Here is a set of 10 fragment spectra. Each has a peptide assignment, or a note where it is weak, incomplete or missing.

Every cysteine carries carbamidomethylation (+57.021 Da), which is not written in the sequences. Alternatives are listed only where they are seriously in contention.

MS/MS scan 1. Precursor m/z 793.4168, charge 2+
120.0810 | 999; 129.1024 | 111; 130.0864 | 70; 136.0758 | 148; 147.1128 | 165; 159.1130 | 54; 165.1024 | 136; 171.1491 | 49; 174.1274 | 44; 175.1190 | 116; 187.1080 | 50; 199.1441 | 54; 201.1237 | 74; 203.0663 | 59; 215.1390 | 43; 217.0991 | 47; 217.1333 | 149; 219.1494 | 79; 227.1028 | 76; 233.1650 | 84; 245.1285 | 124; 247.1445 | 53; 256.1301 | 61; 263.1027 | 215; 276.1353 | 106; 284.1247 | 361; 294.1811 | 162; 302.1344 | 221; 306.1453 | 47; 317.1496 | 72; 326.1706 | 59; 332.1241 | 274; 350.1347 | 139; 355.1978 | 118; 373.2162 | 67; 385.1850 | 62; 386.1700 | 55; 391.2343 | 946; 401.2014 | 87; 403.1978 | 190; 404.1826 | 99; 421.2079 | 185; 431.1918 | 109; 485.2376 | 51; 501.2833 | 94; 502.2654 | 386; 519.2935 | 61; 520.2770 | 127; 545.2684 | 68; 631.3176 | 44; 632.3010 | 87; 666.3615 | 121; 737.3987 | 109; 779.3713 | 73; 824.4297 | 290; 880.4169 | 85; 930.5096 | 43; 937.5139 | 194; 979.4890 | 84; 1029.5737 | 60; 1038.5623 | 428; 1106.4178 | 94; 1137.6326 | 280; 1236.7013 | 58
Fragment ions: no assignments
Best match: no reliable match
Measured neutral mass: 1584.819 Da

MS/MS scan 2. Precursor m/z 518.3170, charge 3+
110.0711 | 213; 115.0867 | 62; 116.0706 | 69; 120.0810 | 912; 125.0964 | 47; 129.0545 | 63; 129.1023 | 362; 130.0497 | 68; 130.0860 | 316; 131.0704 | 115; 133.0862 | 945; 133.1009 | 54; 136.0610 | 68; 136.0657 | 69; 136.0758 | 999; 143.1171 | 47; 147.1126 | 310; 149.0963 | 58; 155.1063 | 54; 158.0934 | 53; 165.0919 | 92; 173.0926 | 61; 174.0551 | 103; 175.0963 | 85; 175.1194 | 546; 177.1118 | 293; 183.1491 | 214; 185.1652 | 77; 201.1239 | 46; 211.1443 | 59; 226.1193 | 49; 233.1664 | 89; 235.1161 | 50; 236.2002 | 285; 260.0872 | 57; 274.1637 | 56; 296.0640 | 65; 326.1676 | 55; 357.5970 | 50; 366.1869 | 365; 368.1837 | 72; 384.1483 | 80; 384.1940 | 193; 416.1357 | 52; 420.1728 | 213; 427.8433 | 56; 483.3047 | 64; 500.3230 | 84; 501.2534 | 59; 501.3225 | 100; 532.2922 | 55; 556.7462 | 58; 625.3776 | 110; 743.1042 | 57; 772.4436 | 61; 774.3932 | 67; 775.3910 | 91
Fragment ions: no assignments
Best match: no reliable match
Measured neutral mass: 1551.929 Da

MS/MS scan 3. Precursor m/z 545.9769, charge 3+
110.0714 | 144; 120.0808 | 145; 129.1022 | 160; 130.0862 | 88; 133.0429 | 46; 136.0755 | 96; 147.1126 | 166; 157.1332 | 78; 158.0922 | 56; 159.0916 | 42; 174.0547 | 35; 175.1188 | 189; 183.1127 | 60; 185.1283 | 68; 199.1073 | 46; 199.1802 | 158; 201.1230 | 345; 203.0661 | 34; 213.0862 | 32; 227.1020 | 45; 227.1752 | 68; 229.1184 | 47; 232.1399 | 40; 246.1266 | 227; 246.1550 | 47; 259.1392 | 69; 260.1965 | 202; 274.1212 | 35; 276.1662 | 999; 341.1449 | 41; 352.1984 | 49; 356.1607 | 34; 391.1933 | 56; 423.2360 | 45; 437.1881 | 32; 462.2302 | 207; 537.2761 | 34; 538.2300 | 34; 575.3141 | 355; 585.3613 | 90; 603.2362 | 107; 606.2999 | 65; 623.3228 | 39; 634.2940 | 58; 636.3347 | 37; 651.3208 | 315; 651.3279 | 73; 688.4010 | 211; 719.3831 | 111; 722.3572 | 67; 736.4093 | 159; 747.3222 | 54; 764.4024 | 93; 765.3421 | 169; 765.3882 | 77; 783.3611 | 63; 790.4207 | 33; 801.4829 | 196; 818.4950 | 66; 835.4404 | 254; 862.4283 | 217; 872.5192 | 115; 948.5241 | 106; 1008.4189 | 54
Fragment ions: y1 = 147.1126 | y2 = 260.1965 | b10 2+ = 575.3141 | y1-H2O = 129.1022 | y1-NH3 = 130.0862 | b7-H2O = 801.4829 | b11-H2O 2+ = 623.3228 | b13-H2O 2+ = 736.4093 | H immonium = 110.0714
Best match: NNILHVKDSQNLIK
Match confidence: 25%
Also possible: anything else (confidence 75%)
Measured neutral mass: 1634.909 Da

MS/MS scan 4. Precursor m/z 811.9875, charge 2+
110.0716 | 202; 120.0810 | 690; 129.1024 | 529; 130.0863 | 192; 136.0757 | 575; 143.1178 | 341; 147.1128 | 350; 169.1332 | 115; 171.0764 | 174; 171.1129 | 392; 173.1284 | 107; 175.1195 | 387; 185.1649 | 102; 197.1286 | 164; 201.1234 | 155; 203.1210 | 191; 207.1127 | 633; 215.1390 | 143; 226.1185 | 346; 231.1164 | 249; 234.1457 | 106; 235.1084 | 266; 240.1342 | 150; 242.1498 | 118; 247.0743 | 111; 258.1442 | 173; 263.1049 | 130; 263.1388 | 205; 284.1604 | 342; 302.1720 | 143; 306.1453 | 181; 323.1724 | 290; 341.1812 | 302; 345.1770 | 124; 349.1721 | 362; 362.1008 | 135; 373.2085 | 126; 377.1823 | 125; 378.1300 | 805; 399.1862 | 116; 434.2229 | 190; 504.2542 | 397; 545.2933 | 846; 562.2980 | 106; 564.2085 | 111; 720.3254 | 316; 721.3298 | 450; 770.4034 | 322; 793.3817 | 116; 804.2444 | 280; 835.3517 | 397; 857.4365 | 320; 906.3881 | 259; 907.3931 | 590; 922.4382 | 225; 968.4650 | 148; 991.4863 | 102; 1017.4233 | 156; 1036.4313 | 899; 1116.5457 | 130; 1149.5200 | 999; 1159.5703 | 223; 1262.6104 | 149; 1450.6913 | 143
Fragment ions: no assignments
Best match: no reliable match
Measured neutral mass: 1621.960 Da

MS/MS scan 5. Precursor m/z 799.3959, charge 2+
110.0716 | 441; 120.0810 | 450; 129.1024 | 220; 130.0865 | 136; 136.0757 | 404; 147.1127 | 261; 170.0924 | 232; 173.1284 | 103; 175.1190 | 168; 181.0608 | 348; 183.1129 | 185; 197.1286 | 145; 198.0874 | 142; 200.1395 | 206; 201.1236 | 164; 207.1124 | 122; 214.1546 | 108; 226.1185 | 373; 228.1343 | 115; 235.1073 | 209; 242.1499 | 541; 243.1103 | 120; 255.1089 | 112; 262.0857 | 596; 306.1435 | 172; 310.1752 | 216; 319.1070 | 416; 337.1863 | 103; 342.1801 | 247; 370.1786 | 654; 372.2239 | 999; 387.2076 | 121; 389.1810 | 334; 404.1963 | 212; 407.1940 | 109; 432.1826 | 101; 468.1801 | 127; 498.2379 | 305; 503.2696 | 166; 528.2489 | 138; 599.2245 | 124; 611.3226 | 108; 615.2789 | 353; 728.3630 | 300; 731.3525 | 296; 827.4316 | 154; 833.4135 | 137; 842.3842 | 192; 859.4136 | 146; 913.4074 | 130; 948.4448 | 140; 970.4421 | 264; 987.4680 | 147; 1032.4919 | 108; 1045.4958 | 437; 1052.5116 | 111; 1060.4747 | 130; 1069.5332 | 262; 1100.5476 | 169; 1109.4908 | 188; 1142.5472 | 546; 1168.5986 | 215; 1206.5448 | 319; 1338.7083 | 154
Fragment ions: no assignments
Best match: unknown
Measured neutral mass: 1596.777 Da

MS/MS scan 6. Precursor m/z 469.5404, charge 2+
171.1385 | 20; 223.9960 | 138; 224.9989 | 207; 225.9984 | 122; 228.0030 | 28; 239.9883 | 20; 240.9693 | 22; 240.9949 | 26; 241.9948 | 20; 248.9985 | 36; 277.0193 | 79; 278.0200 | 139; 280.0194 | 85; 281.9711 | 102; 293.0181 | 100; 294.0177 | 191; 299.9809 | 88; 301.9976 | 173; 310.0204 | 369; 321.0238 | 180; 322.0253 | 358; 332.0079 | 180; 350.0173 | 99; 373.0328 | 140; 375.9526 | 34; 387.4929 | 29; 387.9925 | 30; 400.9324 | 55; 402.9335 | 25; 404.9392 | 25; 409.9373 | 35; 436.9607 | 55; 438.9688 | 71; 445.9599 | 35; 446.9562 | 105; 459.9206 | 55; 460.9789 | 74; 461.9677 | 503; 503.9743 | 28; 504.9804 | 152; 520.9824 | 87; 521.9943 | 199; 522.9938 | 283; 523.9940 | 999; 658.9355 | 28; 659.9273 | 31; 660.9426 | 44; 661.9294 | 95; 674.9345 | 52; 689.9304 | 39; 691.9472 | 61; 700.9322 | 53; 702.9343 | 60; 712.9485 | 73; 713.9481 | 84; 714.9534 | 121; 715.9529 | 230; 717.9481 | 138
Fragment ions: no assignments
Best match: no peptide assigned
Measured neutral mass: 937.066 Da

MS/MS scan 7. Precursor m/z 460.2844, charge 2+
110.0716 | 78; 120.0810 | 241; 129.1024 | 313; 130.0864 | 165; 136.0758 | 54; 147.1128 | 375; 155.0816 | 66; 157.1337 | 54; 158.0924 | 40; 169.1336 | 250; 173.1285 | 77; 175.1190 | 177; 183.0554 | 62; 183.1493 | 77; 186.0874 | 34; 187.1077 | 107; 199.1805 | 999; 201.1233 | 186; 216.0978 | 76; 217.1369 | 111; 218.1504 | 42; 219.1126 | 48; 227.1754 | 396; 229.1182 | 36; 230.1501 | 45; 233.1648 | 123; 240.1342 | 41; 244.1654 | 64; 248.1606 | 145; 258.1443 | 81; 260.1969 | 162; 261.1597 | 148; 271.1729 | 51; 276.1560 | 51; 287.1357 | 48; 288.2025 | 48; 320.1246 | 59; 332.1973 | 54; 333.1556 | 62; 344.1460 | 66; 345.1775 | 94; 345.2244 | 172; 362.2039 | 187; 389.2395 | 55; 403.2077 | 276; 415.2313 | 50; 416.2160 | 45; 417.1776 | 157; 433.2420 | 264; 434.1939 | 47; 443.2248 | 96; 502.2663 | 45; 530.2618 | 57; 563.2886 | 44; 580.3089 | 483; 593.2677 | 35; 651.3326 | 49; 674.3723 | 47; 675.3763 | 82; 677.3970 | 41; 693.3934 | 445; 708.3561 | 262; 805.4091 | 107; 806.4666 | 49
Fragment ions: y1 = 147.1128 | y2 = 248.1606 | y3 = 362.2039 | y4 = 433.2420 | y5 = 580.3089 | y6 = 693.3934 | b2 = 227.1754 | y1-H2O = 129.1024 | y1-NH3 = 130.0864 | y2-H2O = 230.1501 | y3-NH3 = 345.1775 | y4-H2O = 415.2313 | y4-NH3 = 416.2160 | y6-H2O = 675.3763 | a2 = 199.1805 | internal AN-CO = 158.0924 | internal AN = 186.0874 | internal NT = 216.0978 | internal FA = 219.1126 | internal IF-CO = 233.1648 | internal IF = 261.1597 | internal ANT = 287.1357 | internal IFA = 332.1973 | internal FAN = 333.1556 | F immonium = 120.0810
Best match: LLIFANTK
Match confidence: 99%
Modified residues: none; Calculated mass: 918.5539 Da; Measured neutral mass: 918.554 Da; Order not fixed by the main ion series: none

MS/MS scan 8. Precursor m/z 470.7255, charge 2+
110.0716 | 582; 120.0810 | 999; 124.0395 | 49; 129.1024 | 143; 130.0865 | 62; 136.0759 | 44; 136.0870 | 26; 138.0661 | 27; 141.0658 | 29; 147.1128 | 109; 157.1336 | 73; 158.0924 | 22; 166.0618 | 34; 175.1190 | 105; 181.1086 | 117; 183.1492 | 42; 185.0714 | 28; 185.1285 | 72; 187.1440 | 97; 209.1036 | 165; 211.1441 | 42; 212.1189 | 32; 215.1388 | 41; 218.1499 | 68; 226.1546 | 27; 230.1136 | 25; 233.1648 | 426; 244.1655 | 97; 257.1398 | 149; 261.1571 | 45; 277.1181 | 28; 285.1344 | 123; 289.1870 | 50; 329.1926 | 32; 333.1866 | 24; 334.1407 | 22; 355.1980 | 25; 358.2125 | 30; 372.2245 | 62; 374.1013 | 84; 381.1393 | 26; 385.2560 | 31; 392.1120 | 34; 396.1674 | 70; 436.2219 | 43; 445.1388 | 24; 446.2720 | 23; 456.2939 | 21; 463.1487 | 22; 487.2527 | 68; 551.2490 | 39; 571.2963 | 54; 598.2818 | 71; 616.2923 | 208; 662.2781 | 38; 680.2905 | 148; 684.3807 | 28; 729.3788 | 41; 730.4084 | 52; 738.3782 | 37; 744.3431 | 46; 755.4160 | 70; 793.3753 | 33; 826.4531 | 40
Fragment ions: y1 = 147.1128 | y2 = 218.1499 | y3 = 289.1870 | y4 = 436.2219 | y5 = 551.2490 | y6 = 680.2905 | y7 = 793.3753 | b2 = 261.1571 | y1-H2O = 129.1024 | y1-NH3 = 130.0865 | y4-CH4SO = 372.2245 | y5-CH4SO = 487.2527 | y6-CH4SO = 616.2923 | y6-H2O = 662.2781 | y7-CH4SO = 729.3788 | a2 = 233.1648 | internal EDM(ox)-H2O = 374.1013 | internal EDM(ox) = 392.1120 | internal EDM(ox)A = 463.1487 | F immonium = 120.0810
Best match: FIEDM(ox)AAK
Match confidence: 99%
Modified residues: oxidation on M5; Calculated mass: 939.4372 Da; Measured neutral mass: 939.436 Da; Order not fixed by the main ion series: none

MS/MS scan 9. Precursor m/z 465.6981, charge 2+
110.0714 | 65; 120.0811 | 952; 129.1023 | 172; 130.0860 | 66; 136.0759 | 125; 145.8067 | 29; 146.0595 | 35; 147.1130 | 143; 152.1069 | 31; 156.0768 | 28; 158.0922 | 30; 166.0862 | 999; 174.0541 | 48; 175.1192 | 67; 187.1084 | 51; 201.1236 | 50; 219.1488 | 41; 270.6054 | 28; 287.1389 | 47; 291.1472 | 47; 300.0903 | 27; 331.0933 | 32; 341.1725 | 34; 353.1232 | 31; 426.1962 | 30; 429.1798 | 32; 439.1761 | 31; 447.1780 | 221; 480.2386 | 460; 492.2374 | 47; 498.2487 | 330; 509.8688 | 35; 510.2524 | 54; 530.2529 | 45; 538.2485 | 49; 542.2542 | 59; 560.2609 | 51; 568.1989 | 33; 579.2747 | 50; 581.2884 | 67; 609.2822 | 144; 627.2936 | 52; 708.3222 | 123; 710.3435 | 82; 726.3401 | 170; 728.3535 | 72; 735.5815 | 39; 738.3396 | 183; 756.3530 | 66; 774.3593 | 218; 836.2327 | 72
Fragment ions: no assignments
Best match: unassigned
Measured neutral mass: 929.382 Da

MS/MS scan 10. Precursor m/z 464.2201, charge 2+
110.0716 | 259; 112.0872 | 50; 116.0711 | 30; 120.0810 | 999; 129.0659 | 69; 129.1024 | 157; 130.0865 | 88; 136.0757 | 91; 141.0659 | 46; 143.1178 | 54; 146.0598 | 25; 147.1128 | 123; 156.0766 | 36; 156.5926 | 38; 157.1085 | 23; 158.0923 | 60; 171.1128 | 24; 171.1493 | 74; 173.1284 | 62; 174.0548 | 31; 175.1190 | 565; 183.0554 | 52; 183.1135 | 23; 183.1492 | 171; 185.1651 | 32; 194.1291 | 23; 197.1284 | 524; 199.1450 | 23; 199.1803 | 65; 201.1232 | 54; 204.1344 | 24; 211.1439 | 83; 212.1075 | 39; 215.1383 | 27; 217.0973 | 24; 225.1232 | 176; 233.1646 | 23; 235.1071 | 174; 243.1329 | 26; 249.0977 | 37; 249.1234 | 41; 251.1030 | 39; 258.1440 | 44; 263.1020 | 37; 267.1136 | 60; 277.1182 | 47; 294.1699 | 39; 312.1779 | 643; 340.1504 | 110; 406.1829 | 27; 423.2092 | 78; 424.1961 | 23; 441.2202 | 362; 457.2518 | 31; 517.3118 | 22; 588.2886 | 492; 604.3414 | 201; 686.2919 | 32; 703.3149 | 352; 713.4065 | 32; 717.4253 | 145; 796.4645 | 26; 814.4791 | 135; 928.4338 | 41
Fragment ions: y1 = 175.1190 | y2 = 312.1779 | y3 = 441.2202 | y4 = 588.2886 | y5 = 703.3149 | b2 = 225.1232 | b3 = 340.1504 | y1-H2O = 157.1085 | y1-NH3 = 158.0923 | y2-H2O = 294.1699 | y3-H2O = 423.2092 | y3-NH3 = 424.1961 | y5-NH3 = 686.2919 | a2 = 197.1284 | internal DF-CO = 235.1071 | internal FE-CO = 249.1234 | internal DF = 263.1020 | internal FE = 277.1182 | H immonium = 110.0716 | R-NH3 immonium = 112.0872 | F immonium = 120.0810
Best match: (pyro)-QLDFEHR
Match confidence: 85%
Also possible: anything else (confidence 15%)
Modified residues: cyclisation to pyroglutamate on the N-terminus; Calculated mass: 926.4246 Da; Measured neutral mass: 926.426 Da; Order not fixed by the main ion series: Q1-L2

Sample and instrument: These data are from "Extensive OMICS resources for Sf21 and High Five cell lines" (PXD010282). The study covers Spodoptera frugiperda and Trichoplusia ni. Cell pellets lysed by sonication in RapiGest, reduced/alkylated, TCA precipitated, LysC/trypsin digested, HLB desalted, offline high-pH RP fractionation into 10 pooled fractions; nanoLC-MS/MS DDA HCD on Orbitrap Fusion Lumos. Protease: trypsin. The peak lists were processed by MaxQuant, which moves fragments of known charge to their 1+ m/z.